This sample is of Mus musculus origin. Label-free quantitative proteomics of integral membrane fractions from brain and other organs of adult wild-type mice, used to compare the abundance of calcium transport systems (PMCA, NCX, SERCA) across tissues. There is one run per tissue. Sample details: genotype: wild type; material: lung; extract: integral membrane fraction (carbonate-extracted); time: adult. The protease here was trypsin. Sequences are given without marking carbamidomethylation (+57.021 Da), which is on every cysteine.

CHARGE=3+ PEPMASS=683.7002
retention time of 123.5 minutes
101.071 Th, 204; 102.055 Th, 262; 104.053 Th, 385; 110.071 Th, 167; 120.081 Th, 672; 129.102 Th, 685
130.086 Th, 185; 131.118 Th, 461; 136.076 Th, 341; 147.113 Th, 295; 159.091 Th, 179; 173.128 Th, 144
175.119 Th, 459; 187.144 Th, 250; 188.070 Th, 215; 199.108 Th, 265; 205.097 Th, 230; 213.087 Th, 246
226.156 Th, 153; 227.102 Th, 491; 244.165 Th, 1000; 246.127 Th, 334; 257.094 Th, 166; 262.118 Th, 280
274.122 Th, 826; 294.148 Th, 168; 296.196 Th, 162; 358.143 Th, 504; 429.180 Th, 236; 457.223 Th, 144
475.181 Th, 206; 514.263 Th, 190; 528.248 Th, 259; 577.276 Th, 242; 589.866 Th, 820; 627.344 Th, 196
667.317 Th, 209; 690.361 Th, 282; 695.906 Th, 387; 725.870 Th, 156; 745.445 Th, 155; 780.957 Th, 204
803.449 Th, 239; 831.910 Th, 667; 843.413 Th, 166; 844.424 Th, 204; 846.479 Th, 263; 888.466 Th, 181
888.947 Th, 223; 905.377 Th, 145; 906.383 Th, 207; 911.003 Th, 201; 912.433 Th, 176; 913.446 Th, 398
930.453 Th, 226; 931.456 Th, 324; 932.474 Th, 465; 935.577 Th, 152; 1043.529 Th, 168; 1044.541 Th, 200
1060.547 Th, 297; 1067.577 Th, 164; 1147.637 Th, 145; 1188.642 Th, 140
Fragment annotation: 147.113 -> y1 +K; 244.165 -> y2 +P; 589.866 -> y10^2; 695.906 -> y12^2 +PD; 745.445 -> y13^2 +V; 780.957 -> y14^2 +A; 846.479 -> y15^2 +M; 911.003 -> y16^2 +E; 358.143 -> b3 +MPE; 129.102 -> y1-18; 130.086 -> y1-17; 226.156 -> y2-18; 429.180 -> PEMA internal; 101.071 -> Q immonium; 102.055 -> E immonium; 104.053 -> M immonium
Top candidate: MPEMAVPDVRLPEVQLPK
Chance of being right: 0.90
Modifications: none | Molecular formula: C91H153N23O26S2 | Calculated monoisotopic mass: 2048.0799 Da | Explained intensity: 32% | Backbone bonds with an ion: 8 of 17 | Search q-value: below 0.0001 | From protein: Periaxin (Prx, O55103) | Protein's organism: Mus musculus | Precursor neutral mass: 2048.079 Da | Order taken from the database: M1-P2, P7-D8, V9-L16
Another precursor seems to contribute: RLEDLSESIVNDFAYM(+15.99)K (3+, m/z 682.67): 294.148 -> y2; 514.263 -> b4; 528.248 -> y4; 627.344 -> b5; 930.453 -> b8; 1043.529 -> b9